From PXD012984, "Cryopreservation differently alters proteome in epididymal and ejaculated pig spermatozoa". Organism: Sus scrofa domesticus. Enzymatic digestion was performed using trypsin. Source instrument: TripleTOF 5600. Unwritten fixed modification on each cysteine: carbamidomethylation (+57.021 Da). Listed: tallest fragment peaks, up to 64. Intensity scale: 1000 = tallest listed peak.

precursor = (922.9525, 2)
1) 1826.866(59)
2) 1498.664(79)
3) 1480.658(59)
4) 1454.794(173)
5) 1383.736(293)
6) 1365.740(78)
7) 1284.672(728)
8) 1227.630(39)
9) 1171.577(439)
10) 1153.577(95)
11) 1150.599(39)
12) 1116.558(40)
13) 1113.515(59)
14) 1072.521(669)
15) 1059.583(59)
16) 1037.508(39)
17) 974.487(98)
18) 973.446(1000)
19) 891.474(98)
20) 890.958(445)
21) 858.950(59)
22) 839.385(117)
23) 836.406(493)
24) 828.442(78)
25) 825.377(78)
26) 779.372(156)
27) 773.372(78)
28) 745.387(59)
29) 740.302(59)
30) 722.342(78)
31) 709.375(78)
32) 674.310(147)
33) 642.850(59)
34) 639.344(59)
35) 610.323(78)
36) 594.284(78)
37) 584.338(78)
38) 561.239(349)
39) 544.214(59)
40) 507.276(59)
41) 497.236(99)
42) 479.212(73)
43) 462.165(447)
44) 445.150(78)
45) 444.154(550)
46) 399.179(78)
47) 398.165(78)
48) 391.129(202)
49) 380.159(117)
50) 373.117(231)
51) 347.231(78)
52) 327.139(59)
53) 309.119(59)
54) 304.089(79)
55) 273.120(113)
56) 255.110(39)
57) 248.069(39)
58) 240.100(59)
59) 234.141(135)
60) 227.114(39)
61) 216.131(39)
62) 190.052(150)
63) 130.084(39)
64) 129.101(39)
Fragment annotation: y2 +SK (234.141) | y3 +I (347.231) | y5 +SC (594.284) | y7 +GA (722.342) | y8 +G (779.372) | y9 +G (836.406) | y10 +H (973.446) | y11 +V (1072.521) | y12 +V (1171.577) | y13 +I (1284.672) | y13++ (642.850) | y14 +V (1383.736) | y15 +A (1454.794) | y17++ +NS (828.442) | b1 +(+42.01)-M(+15.99) (190.052) | b3 +NS (391.129) | b4 +A (462.165) | b5 +V (561.239) | b6 +I (674.310) | b7 +V (773.372) | b15 (1498.664) | y1-H2O (129.101) | y1-NH3 (130.084) | y2-H2O (216.131) | y12-H2O (1153.577) | y14-H2O (1365.740) | b2-CH4SO (240.100) | b3-H2O (373.117) | b4-CH4SO (398.165) | b4-H2O (444.154) | b5-CH4SO (497.236) | b5-NH3 (544.214) | b6-CH4SO (610.323) | b15-H2O (1480.658) | a7 (745.387) | prec-CH4SO++ (890.958) | internal SC (248.069) | internal NSA-H2O (255.110) | internal NSA (273.120)
Putative peptide: (+42.01)-M(+15.99)NSAVIVVHGGGASCISK [99%]
PTMs: acetylation on the N-terminus and oxidation on M1; Theoretical neutral mass: 1843.8921 Da; Precursor error: -0.9 ppm; Matched intensity: 83%; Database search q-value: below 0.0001; Residues the ladder does not order: N2-S3, G12-A13, S14-C15, S17-K18